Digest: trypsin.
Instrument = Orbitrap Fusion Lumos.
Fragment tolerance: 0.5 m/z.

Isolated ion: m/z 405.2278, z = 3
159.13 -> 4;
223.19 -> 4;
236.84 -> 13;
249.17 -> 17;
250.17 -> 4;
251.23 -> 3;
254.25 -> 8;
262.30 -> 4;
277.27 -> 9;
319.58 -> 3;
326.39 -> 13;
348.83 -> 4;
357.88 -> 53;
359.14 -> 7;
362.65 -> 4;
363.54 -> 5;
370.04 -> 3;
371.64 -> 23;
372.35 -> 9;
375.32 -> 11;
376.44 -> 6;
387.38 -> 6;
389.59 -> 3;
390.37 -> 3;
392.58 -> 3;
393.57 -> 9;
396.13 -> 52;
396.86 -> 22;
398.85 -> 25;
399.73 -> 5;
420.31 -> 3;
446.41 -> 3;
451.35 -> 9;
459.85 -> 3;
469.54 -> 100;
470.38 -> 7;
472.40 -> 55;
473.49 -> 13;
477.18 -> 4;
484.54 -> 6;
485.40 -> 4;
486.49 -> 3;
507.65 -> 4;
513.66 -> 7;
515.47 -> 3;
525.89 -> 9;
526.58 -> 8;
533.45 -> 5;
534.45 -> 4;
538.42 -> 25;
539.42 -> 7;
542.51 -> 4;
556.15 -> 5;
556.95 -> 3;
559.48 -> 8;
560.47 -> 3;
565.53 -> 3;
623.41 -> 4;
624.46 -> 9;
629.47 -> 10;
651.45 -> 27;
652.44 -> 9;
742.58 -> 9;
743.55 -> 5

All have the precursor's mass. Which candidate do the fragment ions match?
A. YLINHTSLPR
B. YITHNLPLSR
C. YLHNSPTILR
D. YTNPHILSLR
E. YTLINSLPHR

B

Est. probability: 0.99
Fragment matches:
469.54	y8(2+)
472.40	y4
473.49	y4 isotope
236.84	y4(2+)
375.32	y3
629.47	b5
525.89	y9(2+)
742.58	b6
277.27	b2
743.55	b6 isotope
262.30	y2
420.31	b7(2+)
515.47	b4